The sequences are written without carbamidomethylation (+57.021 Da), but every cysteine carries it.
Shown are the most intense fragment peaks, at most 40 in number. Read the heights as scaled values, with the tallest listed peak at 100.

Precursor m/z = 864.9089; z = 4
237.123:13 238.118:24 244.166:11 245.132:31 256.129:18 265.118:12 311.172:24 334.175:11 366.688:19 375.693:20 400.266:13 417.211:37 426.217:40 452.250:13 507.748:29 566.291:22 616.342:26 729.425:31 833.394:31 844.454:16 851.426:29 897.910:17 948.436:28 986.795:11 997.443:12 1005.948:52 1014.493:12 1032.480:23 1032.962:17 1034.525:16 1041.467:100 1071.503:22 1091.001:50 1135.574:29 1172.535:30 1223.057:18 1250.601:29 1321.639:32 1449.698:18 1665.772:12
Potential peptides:
* LMPSAPVNTTTYVADTESEQADTW[Trp->Kynurenin]DLSERPK: probable, 90%
Mods: oxidation to kynurenine on W24
Calculated monoisotopic mass: 3455.6039 Da
Intensity explained: 78%
Source protein: Nibrin (NBN, O60934)
Protein positions: 352-382
Taxon: Homo sapiens
Neutral mass: 3455.606 Da
Residues whose order the peaks leave open: L1-M2, P3-T10, S18-E19, S27-E28, P30-K31
Annotation: 237.12 = int(TY-28); 238.12 = int(PSA-18); 244.17 = y_2; 245.13 = b_2; 256.13 = int(PSA); 265.12 = int(TY); 311.17 = int(PVN); 334.18 = int(YVA); 400.27 = y_3; 452.25 = int(PSAPV); 566.29 = int(PSAPVN); 616.34 = y_5; 729.43 = y_6; 833.39 = y_14^2; 844.45 = y_7; 897.91 = y_15^2; 948.44 = y_16^2; 997.44 = y_17-17^2; 1005.95 = y_17^2; 1032.96 = y_18-17^2; 1034.53 = y_8; 1041.47 = y_18^2; 1071.50 = y_29^3; 1091.00 = y_19^2; 1135.57 = y_9; 1172.54 = y_20^2; 1223.06 = y_21^2; 1250.60 = y_10; 1321.64 = y_11; 1449.70 = y_12; 1665.77 = y_14

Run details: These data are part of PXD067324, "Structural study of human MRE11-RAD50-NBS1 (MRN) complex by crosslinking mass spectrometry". This sample is of Homo sapiens origin. Conditions of this sample: material: purified recombinant MRN complex with ATM and DNA; strain: Expi293F (expression host); treatment: BS3 crosslinking with 80 bp dsDNA, ATP and ATM; extract: in-gel trypsin digest. Digestion: trypsin. Instrument | Orbitrap Exploris 480. Processing: isotope clusters collapsed and converted to charge 1; other peaks left as measured.